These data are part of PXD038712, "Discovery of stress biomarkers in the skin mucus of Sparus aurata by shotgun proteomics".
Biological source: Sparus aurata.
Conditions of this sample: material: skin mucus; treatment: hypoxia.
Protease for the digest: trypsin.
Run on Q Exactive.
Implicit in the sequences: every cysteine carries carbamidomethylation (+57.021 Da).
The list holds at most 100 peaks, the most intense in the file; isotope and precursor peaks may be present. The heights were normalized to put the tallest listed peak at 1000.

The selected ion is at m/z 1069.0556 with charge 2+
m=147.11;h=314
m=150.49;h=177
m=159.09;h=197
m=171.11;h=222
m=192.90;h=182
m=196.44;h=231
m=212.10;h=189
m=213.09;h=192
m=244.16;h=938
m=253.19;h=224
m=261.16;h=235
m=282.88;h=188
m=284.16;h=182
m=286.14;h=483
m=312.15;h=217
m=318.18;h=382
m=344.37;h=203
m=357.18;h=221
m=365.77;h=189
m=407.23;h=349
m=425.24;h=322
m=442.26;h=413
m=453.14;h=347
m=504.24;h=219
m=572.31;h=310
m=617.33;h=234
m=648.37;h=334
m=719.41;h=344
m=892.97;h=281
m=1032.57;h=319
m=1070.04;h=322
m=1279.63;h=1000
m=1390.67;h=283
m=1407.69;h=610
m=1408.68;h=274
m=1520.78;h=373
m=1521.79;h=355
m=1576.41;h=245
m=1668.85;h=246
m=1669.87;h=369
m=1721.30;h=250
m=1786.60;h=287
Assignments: 147.11 [y1] | 244.16 [y2] | 407.23 [y3] | 648.37 [y5] | 719.41 [y6] | 1032.57 [y9] | 1279.63 [y11] | 1407.69 [y12] | 1520.78 [y13] | 357.18 [b4] | 617.33 [b6] | 1390.67 [y12-NH3] | 171.11 [GL internal] | 286.14 [DGL internal] | 318.18 [GLF internal] | 1521.79 [y13 iso1]
Likeliest peptide: LADGLFLQSCAEIAQLYPK
P(correct): 98%
Elemental formula: C97H153N23O29S; Monoisotopic mass: 2136.0925 Da; Mass error: +1.9 ppm; Share of listed intensity explained: 51%; Bond coverage: 10 of 18